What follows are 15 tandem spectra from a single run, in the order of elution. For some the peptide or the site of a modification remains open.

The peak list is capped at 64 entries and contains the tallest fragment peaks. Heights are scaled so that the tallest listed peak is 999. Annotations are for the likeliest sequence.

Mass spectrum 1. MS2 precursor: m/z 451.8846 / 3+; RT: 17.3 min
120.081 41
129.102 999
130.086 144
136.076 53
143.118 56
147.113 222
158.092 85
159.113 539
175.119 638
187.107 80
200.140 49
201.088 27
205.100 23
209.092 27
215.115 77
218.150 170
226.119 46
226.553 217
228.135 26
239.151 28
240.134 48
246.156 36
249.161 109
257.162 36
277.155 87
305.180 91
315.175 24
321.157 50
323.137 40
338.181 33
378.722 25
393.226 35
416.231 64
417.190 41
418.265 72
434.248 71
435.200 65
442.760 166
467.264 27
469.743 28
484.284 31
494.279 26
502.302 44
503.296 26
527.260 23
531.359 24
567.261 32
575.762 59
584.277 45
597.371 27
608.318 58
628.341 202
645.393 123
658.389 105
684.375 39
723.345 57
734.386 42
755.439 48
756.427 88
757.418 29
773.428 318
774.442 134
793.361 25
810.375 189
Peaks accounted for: y1 (175.119) | y2 (246.156) | y3 (393.226) | y4 (494.279) | y5 (608.318) | y6 (723.345) | y7 (810.375) | y8++ (469.743) | y10++ (584.277) | b2 (187.107) | y1-NH3 (158.092) | y7-NH3 (793.361) | y10-NH3++ (575.762) | a2 (159.113) | Imm-F (120.081)
Proposed peptides:
* SVDNKSDNTFAR - very strong, 99%

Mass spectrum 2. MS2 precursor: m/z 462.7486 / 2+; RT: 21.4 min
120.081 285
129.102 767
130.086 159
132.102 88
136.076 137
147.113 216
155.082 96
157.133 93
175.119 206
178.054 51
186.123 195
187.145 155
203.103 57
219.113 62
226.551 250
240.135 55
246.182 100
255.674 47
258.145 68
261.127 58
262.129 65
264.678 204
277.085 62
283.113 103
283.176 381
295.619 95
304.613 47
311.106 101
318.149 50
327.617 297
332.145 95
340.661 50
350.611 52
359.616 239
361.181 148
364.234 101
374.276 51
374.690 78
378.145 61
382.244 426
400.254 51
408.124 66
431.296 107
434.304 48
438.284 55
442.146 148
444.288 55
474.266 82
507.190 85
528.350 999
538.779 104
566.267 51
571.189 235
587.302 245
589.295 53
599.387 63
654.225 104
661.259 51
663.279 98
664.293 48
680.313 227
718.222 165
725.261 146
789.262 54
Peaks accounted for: y1 (132.102) | b5 (566.267) | b6 (680.313) | b6++ (340.661) | b6-NH3 (663.279) | b6-NH3++ (332.145)
Proposed peptides:
* KHNDANIL - weak, 45%

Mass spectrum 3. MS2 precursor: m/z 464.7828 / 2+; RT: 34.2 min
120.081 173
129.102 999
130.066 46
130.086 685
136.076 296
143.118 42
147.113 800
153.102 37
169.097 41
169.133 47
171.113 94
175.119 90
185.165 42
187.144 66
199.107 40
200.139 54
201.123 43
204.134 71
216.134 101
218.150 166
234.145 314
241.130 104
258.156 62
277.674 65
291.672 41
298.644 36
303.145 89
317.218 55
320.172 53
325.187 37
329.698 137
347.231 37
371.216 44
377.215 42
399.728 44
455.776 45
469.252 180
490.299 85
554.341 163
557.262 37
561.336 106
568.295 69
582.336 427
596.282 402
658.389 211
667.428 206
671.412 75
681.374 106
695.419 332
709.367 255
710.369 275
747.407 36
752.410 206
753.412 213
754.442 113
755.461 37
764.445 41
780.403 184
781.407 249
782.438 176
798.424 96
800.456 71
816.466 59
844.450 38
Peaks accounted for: y1 (147.113) | y2 (234.145) | y3 (347.231) | y6 (671.412) | b2 (258.156) | b4 (469.252) | b5 (582.336) | b5++ (291.672) | b6 (695.419) | y1-H2O (129.102) | y1-NH3 (130.086) | y2-H2O (216.134) | b2-NH3 (241.130) | b7-H2O (764.445) | a5 (554.341) | a6 (667.428) | p-H2O++ (455.776) | PNL internal (325.187)
Proposed peptides:
* TRPNLLSK - very strong, 99%

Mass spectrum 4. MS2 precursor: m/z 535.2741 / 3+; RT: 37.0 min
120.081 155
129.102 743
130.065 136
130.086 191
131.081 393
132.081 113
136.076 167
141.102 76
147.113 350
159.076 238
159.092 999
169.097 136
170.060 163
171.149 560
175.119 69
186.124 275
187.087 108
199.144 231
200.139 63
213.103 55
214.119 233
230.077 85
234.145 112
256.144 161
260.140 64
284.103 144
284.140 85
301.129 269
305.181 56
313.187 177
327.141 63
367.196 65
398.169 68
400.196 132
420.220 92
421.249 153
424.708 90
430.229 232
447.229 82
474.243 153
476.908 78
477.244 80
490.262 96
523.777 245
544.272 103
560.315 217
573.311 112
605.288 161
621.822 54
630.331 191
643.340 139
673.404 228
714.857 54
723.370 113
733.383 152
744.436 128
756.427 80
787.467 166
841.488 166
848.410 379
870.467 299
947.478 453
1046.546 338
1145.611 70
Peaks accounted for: y1 (147.113) | y3 (305.181) | y5 (490.262) | y6 (605.288) | y7 (733.383) | y7++ (367.196) | y8 (848.410) | y8++ (424.708) | y9 (947.478) | y9++ (474.243) | y10 (1046.546) | y10++ (523.777) | y11 (1145.611) | y11++ (573.311) | y12++ (630.331) | y13++ (723.370) | b2 (159.076) | y1-H2O (129.102) | y1-NH3 (130.086) | y12-NH3++ (621.822) | y13-NH3++ (714.857) | b3-H2O (327.141) | a2 (131.081) | VV-CO internal (171.149) | NV-CO internal (186.124) | VV internal (199.144) | NV internal (214.119) | DN internal (230.077) | WN internal (301.129) | NVV internal (313.187) | WNV internal (400.196) | Imm-W (159.092)
Proposed peptides:
* GTWNVVVDKDNAGTK - very strong, 99%

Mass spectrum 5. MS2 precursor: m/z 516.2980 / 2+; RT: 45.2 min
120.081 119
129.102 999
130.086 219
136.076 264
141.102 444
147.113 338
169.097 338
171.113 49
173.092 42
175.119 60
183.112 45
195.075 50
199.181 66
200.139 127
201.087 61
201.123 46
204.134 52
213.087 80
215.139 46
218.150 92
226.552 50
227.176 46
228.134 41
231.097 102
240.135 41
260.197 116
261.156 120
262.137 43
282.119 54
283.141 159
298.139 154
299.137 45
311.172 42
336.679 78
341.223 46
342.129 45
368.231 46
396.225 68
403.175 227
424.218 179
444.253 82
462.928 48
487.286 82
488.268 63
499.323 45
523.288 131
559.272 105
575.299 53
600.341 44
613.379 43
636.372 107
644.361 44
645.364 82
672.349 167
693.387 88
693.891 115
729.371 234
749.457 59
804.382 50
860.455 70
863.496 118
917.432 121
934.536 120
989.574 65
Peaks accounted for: y1 (147.113) | y2 (204.134) | y3 (261.156) | y4 (424.218) | y5 (523.288) | y6 (636.372) | y7 (749.457) | y8 (863.496) | y9 (934.536) | b2 (169.097) | b3 (283.141) | b4 (396.225) | y1-H2O (129.102) | y1-NH3 (130.086) | a2 (141.102) | a4 (368.231) | Imm-Y (136.076)
Proposed peptides:
* PANLIVYGGK - very strong, 99%

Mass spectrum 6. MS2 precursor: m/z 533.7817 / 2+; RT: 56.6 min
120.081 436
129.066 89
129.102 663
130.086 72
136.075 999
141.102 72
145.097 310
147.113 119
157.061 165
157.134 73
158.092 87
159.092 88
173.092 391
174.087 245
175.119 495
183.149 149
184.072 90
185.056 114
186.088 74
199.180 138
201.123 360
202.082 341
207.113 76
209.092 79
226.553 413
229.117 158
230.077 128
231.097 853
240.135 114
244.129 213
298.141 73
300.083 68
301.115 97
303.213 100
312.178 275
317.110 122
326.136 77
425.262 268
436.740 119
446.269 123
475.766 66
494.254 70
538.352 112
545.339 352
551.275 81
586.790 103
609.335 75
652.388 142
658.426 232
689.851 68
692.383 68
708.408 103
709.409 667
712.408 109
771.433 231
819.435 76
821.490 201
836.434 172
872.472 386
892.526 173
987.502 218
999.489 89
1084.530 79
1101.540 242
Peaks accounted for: y2 (231.097) | b5 (609.335) | b6 (708.408) | b7-NH3 (819.435) | Imm-F (120.081) | Imm-Y (136.075)
Proposed peptides:
* KYIFGVQPD - weak, 45%

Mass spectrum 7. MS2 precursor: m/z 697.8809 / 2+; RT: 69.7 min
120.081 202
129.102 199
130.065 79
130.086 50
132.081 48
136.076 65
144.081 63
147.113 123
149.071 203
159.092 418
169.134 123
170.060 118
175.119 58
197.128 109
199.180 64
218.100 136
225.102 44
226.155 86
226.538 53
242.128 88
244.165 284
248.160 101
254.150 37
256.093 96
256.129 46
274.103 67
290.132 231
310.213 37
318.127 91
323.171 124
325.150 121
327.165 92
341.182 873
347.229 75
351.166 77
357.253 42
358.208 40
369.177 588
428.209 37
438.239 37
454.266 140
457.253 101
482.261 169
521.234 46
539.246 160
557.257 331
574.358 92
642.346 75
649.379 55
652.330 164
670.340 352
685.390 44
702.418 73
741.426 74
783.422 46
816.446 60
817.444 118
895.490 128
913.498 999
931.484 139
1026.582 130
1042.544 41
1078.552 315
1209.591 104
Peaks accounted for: y1 (147.113) | y2 (244.165) | y3 (357.253) | y8 (816.446) | y9 (913.498) | y9++ (457.253) | y10 (1026.582) | b3 (256.093) | b4 (369.177) | b5 (482.261) | y1-H2O (129.102) | y1-NH3 (130.086) | y2-H2O (226.155) | y9-H2O (895.490) | b4-H2O (351.166) | a4 (341.182) | a5 (454.266) | GT[-18.0106]L internal (254.150) | PSA internal (256.129) | T[-18.0106]LI internal (310.213) | PSAA internal (327.165) | PSAATE internal (557.257)
Proposed peptides:
* DGT[-18.0106]LIPSAATEIPK - very weak, 35%
* D[-18.0106]GTLIPSAATEIPK - very weak, 30%
Too few site-determining ions to place the modification firmly.

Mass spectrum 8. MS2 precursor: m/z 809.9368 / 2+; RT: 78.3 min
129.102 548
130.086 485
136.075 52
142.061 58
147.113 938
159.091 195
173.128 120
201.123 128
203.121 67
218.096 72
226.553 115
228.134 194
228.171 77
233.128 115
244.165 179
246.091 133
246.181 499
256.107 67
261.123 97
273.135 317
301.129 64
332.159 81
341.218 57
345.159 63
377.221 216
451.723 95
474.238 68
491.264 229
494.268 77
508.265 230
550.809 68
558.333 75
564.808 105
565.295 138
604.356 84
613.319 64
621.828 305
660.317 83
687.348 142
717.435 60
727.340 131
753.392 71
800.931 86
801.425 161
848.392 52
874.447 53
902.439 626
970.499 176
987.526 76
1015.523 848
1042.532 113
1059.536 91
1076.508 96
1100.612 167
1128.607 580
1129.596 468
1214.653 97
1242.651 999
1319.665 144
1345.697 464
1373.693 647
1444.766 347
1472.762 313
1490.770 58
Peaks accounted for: y1 (147.113) | y2 (246.181) | y3 (377.221) | y4 (491.264) | y6 (717.435) | y9++ (558.333) | y13++ (753.392) | b2 (201.123) | b6 (660.317) | b8 (902.439) | b8++ (451.723) | b9 (1015.523) | b9++ (508.265) | b10 (1128.607) | b10++ (564.808) | b11 (1242.651) | b11++ (621.828) | b12 (1373.693) | b12++ (687.348) | b13 (1472.762) | y1-H2O (129.102) | y1-NH3 (130.086) | y2-H2O (228.171) | y4-NH3 (474.238) | b11-NH3++ (613.319) | a2 (173.128) | a8 (874.447) | a9 (987.526) | a10 (1100.612) | a11 (1214.653) | a12 (1345.697) | a13 (1444.766) | p-H2O++ (800.931) | p-NH3++ (801.425) | NM-CO internal (218.096) | IN internal (228.134) | NM internal (246.091) | IIN internal (341.218) | NMV internal (345.159)
Proposed peptides:
* LSGMDRLEIINMVK - very strong, 99%

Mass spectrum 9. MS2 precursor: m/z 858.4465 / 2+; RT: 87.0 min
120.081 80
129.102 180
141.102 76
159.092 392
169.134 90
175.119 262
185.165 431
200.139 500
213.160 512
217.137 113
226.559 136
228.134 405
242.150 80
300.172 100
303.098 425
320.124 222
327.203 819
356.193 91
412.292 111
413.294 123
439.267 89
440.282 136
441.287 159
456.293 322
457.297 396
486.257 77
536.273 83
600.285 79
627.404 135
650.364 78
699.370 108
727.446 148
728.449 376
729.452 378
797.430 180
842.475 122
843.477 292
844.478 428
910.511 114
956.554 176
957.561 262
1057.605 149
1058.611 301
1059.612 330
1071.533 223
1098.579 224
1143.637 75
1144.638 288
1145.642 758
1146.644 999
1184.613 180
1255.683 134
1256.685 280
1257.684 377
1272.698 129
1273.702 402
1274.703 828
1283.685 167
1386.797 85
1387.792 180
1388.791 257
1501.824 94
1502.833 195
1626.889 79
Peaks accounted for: y2 (320.124) | b5 (486.257) | b11 (1071.533) | b11++ (536.273) | b12 (1184.613) | b13 (1283.685) | a2 (129.102) | a13 (1255.683) | Imm-W (159.092)
Proposed peptides:
* VGSLEVGKDADIVIWD - moderate, 70%

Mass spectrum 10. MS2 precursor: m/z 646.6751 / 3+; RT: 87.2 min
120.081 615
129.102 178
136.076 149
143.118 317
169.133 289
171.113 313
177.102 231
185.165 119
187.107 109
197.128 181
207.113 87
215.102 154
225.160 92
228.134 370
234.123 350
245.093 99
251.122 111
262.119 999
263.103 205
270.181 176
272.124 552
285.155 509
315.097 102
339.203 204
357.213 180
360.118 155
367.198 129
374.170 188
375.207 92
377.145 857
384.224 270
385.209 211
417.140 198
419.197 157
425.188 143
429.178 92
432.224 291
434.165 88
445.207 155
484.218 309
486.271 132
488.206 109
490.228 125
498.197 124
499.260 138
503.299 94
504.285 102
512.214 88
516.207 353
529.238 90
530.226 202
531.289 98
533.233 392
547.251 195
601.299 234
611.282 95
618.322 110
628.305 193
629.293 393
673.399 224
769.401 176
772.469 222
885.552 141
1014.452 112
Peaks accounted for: y4 (503.299) | y6 (673.399) | y7 (772.469) | y8 (885.552) | y14++ (769.401) | y4-NH3 (486.271) | a2 (177.102) | Imm-F (120.081)
Proposed peptides:
* GFPVVDDEGHLVGLLTNR - moderate, 80%

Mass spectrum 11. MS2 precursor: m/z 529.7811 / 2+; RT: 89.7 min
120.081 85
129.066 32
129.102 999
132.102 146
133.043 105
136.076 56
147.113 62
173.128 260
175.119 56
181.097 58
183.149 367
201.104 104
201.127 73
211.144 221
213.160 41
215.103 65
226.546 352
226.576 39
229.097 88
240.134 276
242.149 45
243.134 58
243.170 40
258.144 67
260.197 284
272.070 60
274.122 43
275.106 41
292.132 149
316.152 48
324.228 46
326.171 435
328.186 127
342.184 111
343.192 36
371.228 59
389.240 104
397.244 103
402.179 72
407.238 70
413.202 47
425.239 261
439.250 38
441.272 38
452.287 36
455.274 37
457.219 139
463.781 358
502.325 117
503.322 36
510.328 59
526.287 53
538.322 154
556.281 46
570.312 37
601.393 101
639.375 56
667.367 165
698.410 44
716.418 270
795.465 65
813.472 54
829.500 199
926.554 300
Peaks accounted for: y1 (132.102) | y2 (292.132) | b2 (201.127) | b3 (316.152) | b4 (413.202) | b5 (526.287) | b6 (639.375) | y2-H2O (274.122) | y3-H2O (402.179) | a2 (173.128) | Imm-C(cam) (133.043)
Proposed peptides:
* TVDPILQC[+57.0215]L - strong, 90%

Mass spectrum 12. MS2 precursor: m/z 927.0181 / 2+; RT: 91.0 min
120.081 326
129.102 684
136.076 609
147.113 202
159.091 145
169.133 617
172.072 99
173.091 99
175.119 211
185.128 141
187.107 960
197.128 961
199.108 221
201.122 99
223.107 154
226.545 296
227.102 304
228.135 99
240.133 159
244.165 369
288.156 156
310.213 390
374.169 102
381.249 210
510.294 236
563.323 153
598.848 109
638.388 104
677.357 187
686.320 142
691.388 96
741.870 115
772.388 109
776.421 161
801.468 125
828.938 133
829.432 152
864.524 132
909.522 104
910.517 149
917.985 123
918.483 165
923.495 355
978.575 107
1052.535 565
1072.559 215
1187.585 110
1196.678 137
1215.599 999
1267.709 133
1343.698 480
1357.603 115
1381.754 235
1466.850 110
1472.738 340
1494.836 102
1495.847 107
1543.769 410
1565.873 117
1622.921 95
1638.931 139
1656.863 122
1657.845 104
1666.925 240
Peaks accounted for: y2 (187.107) | y3 (288.156) | b8 (864.524) | b9 (978.575) | b10++ (563.323) | b11 (1196.678) | b11++ (598.848) | b12 (1267.709) | b14 (1381.754) | b14++ (691.388) | b15 (1494.836) | b16 (1565.873) | b17 (1666.925) | a15 (1466.850) | a17 (1638.931) | Imm-F (120.081) | b15 isotope (1495.847)
Proposed peptides:
* ELGRLPVVNFAAGGIATPA - very strong, 99%

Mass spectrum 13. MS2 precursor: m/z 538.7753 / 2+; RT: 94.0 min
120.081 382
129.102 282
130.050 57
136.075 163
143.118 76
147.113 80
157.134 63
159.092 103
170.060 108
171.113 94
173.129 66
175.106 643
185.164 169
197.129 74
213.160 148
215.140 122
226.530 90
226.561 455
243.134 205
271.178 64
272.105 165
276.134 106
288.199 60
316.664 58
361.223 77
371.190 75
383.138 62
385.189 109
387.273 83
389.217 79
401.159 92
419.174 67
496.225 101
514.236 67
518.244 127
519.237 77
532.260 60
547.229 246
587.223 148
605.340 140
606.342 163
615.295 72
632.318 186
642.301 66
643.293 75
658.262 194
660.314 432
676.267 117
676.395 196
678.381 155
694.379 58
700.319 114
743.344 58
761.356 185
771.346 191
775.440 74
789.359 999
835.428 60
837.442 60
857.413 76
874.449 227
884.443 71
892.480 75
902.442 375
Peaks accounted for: y2 (175.106) | b2 (272.105) | b3 (419.174) | b5 (547.229) | b6 (660.314) | b7 (789.359) | b8 (902.442) | b3-H2O (401.159) | b6-H2O (642.301) | b6-NH3 (643.293) | b7-H2O (771.346) | b8-H2O (884.443) | a5 (519.237) | a6 (632.318) | a7 (761.356) | a8 (874.449) | FGA internal (276.134) | GAIE internal (371.190) | FGAI internal (389.217) | Imm-F (120.081)
Proposed peptides:
* C[+39.9949]KFGAIELVG - moderate, 75%

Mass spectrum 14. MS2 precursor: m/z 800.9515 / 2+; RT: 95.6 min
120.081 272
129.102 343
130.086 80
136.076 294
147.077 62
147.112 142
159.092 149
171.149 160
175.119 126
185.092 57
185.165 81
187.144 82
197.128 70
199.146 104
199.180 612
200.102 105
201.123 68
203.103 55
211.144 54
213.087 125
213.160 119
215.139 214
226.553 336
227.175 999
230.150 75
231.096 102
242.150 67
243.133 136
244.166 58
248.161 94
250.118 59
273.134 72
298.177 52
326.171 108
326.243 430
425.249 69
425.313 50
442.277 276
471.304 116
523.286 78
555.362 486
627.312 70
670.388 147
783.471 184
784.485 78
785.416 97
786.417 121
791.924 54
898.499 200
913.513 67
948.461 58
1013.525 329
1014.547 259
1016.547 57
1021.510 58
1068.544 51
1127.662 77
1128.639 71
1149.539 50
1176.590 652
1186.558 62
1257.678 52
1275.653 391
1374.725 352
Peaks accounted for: y1 (175.119) | y4 (442.277) | y5 (555.362) | y6 (670.388) | y7 (783.471) | y8 (898.499) | y9 (1013.525) | y10 (1176.590) | y11 (1275.653) | y12 (1374.725) | b2 (227.175) | b3 (326.243) | b4 (425.313) | y4-NH3 (425.249) | a2 (199.180) | VV-CO internal (171.149) | IV-CO internal (185.165) | VV internal (199.146) | LP internal (211.144) | IV internal (213.160) | DLP internal (326.171) | Imm-Y (136.076)
Proposed peptides:
* IIVVYDDLDLPLGR - very strong, 99%

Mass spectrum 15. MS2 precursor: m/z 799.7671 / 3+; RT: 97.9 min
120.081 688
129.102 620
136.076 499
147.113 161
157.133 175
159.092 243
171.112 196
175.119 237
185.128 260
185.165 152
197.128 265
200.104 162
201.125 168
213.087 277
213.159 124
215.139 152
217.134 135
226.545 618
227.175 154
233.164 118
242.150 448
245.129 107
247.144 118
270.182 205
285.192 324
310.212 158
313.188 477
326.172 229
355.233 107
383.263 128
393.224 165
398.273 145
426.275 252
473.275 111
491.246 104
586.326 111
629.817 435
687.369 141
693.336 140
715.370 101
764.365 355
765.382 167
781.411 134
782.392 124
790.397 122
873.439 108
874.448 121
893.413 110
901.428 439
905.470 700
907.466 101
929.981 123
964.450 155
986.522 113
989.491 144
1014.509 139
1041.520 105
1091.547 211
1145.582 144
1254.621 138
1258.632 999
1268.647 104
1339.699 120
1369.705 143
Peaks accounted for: y1 (175.119) | y3 (393.224) | y6 (693.336) | y7 (764.365) | y8 (901.428) | y9 (1014.509) | y11 (1258.632) | y11++ (629.817) | y16++ (873.439) | y17++ (929.981) | y18++ (986.522) | b2 (185.128) | b3 (242.150) | b4 (313.188) | b5 (426.275) | a2 (157.133) | a4 (285.192) | a5 (398.273) | AGA internal (200.104) | GAIL internal (355.233) | Imm-F (120.081)
Proposed peptides:
* LAGAILLTSQ[+0.9840]GIPFLHAGQDFAR - moderate, 80%

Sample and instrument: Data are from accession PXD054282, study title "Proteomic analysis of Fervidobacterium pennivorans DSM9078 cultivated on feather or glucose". The sample originates from Fervidobacterium pennivorans DSM 9078. Sample details: strain: DSM 9078; genome: CP003260. Proteins were cut into peptides with trypsin. Run on Orbitrap Exploris 480.